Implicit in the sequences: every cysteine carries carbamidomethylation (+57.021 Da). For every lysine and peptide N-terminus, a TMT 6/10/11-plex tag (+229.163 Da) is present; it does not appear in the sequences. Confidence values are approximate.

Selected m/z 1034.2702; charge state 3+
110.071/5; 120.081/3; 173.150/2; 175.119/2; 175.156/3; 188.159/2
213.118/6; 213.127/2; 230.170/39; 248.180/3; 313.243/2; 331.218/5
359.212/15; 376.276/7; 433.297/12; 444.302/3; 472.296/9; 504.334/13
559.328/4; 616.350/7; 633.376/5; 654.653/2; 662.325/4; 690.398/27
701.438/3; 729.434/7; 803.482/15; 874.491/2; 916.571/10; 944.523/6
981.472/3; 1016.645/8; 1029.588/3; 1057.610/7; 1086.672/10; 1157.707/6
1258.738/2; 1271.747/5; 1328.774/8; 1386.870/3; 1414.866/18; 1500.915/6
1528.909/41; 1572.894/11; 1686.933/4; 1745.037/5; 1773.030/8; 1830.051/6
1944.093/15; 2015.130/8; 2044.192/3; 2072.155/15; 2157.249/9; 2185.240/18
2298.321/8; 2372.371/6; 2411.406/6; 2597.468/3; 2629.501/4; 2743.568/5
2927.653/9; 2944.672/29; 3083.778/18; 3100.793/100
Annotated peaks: F immonium 120.081 | cleaved tag 230.170 | a1 331.218 | b1 359.212 | y1 376.276 | y2 433.297 | a2 444.302 | b2 472.296 | y3 504.334 | b3 559.328 | b4 616.350 | y4 633.376 | y5 690.398 | a5 701.438 | b5 729.434 | y6 803.482 | y7 916.571 | b8 944.523 | b9 1057.610 | y9 1086.672 | y10 1157.707 | y11 1271.747 | y12 1328.774 | a10 1386.870 | b10 1414.866 | a11 1500.915 | b11 1528.909 | y14 1572.894 | y15 1686.933 | a13 1745.037 | b13 1773.030 | b14 1830.051 | b15 1944.093 | b16 2015.130 | y16 2044.192 | b17 2072.155 | a18 2157.249 | b18 2185.240 | b19 2298.321 | y20 2372.371 | b20 2411.406 | b22 2597.468 | y23 2629.501 | precursor 3100.793
Candidates, best first:
1. ELSGLGSALKNPFGNAGLLLGEAGK, 99%
Modifications: only the fixed ones
Monoisotopic mass: 3099.7901 Da
Bond coverage: 21 of 24
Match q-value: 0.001
Measured neutral mass: 3099.789 Da
Residues whose order the peaks leave open: G6-A8, P12-F13

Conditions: The biological material was derived from Homo sapiens. Conditions of this sample: material: esophageal biopsy; multiplexed: Barrett's esophagus, paired adjacent normal and non-Barrett's control biopsies. Digestion: trypsin. Instrument = Q Exactive HF-X. Note that fragments of known charge are reported as if singly charged.